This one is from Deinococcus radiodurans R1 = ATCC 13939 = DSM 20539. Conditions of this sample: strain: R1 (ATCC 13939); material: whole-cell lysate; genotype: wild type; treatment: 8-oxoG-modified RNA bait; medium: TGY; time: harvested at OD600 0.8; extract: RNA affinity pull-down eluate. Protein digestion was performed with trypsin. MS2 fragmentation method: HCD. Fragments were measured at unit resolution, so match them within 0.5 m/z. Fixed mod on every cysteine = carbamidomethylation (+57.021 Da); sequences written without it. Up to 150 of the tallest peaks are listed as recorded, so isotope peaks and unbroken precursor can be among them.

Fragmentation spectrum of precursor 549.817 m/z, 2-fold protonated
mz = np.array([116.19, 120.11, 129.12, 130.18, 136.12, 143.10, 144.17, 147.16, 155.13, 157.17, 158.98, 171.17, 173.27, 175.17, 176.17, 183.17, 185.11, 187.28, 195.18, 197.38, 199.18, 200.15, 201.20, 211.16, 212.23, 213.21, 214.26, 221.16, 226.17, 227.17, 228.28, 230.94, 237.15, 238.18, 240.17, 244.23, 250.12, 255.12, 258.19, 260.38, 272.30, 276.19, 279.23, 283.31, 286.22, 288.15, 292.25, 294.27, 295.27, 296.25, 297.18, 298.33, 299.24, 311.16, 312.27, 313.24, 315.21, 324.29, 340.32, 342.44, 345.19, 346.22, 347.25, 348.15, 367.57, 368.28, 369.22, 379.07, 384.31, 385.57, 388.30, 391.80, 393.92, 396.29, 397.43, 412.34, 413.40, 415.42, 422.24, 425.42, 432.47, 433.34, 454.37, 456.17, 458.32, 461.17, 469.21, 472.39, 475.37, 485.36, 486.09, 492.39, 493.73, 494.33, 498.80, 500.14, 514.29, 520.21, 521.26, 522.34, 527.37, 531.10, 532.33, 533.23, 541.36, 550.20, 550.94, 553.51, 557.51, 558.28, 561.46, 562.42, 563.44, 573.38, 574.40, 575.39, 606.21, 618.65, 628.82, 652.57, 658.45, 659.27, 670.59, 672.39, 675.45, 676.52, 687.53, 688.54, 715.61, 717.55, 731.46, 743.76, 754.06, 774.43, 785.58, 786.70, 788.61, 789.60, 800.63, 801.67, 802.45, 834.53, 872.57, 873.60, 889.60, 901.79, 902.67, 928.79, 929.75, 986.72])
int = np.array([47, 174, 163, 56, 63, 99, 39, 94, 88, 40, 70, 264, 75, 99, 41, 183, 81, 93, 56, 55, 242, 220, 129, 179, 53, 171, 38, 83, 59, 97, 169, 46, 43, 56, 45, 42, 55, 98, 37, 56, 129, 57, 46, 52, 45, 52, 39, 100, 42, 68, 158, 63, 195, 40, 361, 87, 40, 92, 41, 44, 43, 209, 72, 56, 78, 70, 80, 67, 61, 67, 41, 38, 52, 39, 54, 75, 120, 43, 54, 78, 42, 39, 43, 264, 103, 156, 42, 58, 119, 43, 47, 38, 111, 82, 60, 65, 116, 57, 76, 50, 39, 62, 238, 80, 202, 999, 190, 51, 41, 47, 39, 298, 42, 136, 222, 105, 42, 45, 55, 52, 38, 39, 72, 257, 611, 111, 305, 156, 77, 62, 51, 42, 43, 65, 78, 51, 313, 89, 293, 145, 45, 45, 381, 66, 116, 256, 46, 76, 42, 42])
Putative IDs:
1. VAQILIDGNR - 99%
Modifications: none | Molecular formula: C47H83N15O15 | Monoisotopic mass: 1097.6193 Da | Matched intensity: 15% | Backbone bonds with an ion: 6 of 9 | Precursor neutral mass: 1097.619 Da
Identified fragments:
- a2, 143.10
- y1-H2O, 157.17
- b2, 171.17
- y1, 175.17
- b3, 299.24
- y3, 346.22
- a4, 384.31
- b4, 412.34
- y5, 574.40
- y5 M+1, 575.39
- y6, 687.53
- y6 M+1, 688.54
- y7, 800.63
- y7 M+1, 801.67